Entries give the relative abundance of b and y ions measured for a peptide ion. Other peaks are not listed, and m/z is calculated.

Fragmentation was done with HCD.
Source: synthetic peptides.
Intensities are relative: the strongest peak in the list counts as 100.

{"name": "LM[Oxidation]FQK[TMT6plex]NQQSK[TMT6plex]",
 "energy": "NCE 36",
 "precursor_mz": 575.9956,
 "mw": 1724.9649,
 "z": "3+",
 "peakList": [[261.127, 36, "b2"], [376.276, 41, "y1"], [408.195, 8, "b3"], [447.259, 5, "b5++"], [463.308, 100, "y2"], [504.281, 2, "b6++"], [568.310, 4, "b7++"], [591.366, 66, "y3"], [595.867, 49, "y6++"], [659.896, 29, "y7++"], [719.425, 22, "y4"], [733.430, 95, "y8++"], [833.468, 26, "y5"], [893.512, 4, "b5"], [1007.555, 3, "b6"]]}

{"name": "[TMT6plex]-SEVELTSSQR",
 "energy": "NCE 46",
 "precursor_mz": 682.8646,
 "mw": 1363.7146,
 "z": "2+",
 "peakList": [[175.119, 81, "y1"], [303.178, 15, "y2"], [317.202, 36, "b1"], [390.210, 12, "y3"], [446.245, 100, "b2"], [477.242, 11, "y4"], [545.313, 71, "b3"], [578.289, 12, "y5"], [691.373, 23, "y6"], [787.440, 34, "b5"], [820.416, 10, "y7"], [919.484, 19, "y8"], [1048.527, 8, "y9"], [1190.610, 10, "b9"]]}

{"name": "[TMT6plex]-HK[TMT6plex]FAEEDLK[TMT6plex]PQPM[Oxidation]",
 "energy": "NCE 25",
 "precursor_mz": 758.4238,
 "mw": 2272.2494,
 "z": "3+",
 "peakList": [[166.053, 1, "y1"], [263.106, 46, "y2"], [362.747, 3, "b2++"], [367.229, 1, "b1"], [436.281, 3, "b3++"], [471.800, 4, "b4++"], [488.217, 34, "y4"], [536.321, 7, "b5++"], [600.843, 6, "b6++"], [658.356, 28, "b7++"], [714.898, 9, "b8++"], [845.475, 5, "y5"], [893.527, 100, "b9++"], [942.053, 1, "b10++"], [954.021, 3, "y12++"], [958.559, 9, "y6"], [1006.083, 49, "b11++"], [1073.586, 2, "y7"], [1202.629, 2, "y8"], [1315.705, 1, "b7"], [1331.671, 2, "y9"]]}

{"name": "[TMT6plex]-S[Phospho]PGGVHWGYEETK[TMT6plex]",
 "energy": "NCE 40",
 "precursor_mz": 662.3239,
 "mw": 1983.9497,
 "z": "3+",
 "peakList": [[376.276, 86, "y1"], [397.169, 100, "b1"], [422.699, 35, "b6++"], [477.323, 83, "y2"], [544.250, 18, "b8++"], [551.243, 14, "b3"], [606.366, 52, "y3"], [608.264, 44, "b4"], [707.333, 80, "b5"], [735.409, 42, "y4"], [844.392, 8, "b6"], [898.472, 23, "y5"], [955.493, 57, "y6"], [1141.573, 17, "y7"]]}